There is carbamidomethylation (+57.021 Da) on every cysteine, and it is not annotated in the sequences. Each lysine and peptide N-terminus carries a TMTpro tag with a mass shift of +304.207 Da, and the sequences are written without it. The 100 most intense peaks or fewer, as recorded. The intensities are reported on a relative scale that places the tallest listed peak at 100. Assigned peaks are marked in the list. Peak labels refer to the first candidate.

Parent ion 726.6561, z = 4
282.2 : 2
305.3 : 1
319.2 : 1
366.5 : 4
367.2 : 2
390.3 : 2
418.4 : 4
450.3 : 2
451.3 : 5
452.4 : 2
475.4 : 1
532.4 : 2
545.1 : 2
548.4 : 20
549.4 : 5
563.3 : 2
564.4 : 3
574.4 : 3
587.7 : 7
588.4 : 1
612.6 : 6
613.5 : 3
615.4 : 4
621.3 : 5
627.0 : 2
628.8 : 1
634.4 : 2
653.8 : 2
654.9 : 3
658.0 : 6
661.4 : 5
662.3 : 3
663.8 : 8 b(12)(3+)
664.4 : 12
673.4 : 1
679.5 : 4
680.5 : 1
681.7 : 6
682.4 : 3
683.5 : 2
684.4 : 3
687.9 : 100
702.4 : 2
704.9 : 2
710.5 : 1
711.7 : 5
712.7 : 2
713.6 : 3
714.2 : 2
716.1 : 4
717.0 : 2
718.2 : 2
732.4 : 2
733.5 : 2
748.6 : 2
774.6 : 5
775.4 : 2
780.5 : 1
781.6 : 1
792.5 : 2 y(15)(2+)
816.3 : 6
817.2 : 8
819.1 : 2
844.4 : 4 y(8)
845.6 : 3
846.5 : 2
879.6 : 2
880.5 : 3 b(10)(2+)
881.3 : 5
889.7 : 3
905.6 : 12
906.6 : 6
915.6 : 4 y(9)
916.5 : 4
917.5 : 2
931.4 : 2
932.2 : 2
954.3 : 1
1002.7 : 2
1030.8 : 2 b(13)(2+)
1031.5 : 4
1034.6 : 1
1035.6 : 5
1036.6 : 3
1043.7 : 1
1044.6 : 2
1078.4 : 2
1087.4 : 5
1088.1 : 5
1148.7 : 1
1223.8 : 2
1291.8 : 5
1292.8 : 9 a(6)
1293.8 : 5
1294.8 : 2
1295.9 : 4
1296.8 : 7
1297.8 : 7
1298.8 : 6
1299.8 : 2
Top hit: HGYEKPTPIQTQAIPAIMSGR - confident, 99%
Modified residues: only the fixed ones
Calculated monoisotopic mass: 2902.5984 Da
Explained intensity: 7%
Bonds covered: 4 of 20
Protein match: Probable ATP-dependent RNA helicase DDX46 (DDX46, Q7L014)
Protein's organism: Homo sapiens
Order not shown by the fragments: H1-P6, T7-Q10, T11-Q12, I14-R21

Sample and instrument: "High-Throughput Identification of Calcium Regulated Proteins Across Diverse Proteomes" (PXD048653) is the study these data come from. Taxon: Homo sapiens. Sample conditions: strain: HEK293T; material: cell lysate, soluble fraction after heating; treatment: thermal gradient 42-62 °C (PISA); fraction: 2. enzyme=trypsin. Mass spectrometer Orbitrap Eclipse, fragmentation CID. Fragment tolerance: 0.5 m/z.